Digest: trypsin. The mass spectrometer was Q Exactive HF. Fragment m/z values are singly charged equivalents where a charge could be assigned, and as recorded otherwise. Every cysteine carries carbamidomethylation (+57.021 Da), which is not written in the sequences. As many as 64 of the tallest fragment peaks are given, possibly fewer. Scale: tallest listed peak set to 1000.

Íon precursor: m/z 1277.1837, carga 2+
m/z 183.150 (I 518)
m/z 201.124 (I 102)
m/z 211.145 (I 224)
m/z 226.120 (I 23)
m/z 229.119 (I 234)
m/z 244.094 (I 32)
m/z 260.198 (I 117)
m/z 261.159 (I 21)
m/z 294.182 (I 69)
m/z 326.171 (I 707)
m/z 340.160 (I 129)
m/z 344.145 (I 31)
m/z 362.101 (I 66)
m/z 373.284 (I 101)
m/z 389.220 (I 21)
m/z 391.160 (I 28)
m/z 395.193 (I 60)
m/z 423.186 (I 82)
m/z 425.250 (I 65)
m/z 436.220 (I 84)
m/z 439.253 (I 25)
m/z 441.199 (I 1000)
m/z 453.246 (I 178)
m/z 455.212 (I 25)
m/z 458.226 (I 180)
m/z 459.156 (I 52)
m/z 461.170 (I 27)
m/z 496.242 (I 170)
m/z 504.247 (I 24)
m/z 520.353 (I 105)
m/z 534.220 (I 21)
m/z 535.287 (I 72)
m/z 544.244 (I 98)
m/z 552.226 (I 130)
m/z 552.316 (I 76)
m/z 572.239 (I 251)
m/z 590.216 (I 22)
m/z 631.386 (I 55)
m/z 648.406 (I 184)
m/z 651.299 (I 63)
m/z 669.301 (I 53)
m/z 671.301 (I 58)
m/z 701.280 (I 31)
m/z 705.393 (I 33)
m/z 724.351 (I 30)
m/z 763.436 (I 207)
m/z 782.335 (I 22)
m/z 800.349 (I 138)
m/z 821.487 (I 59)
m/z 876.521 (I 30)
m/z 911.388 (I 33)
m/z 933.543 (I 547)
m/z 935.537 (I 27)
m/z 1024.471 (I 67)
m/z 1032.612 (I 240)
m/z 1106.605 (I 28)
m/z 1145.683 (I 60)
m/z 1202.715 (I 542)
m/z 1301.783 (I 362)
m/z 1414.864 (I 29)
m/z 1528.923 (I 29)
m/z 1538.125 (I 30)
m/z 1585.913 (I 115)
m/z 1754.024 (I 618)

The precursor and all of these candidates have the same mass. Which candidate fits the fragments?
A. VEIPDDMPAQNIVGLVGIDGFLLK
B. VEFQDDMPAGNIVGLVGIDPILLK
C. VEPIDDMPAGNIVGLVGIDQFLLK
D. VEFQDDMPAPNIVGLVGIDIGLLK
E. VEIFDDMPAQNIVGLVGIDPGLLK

C
Matched fragment ions of the b and y series: 10 for A, 4 for B, 20 for C, 4 for D and 4 for E.

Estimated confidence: 0.99
Fragment matches: 260.198 is y2 +LK, 373.284 is y3 +L, 520.353 is y4 +F, 648.406 is y5 +Q, 763.436 is y6 +D, 876.521 is y7 +I, 933.543 is y8 +G, 1032.612 is y9 +V, 1145.683 is y10 +L, 1202.715 is y11 +G, 1301.783 is y12 +V, 1414.864 is y13 +I, 1528.923 is y14 +N, 1585.913 is y15 +G, 1754.024 is y17 +PA, 229.119 is b2 +VE, 326.171 is b3 +P, 439.253 is b4 +I, 669.301 is b6 +DD, 800.349 is b7 +M, 631.386 is y5-NH3, 651.299 is b6-H2O, 782.335 is b7-H2O, 201.124 is a2, 183.150 is int(PI-CO), 211.145 is int(PI), 226.120 is int(PAG), 244.094 is int(DQ), 261.159 is int(FL), 340.160 is int(PAGN), 344.145 is int(IDD), 362.101 is int(DDM), 389.220 is int(QFL), 391.160 is int(DQF), 441.199 is int(PIDD), 453.246 is int(PAGNI), 455.212 is int(EPID), 459.156 is int(DDMP), 504.247 is int(IDQF), 552.316 is int(PAGNIV), 572.239 is int(PIDDM)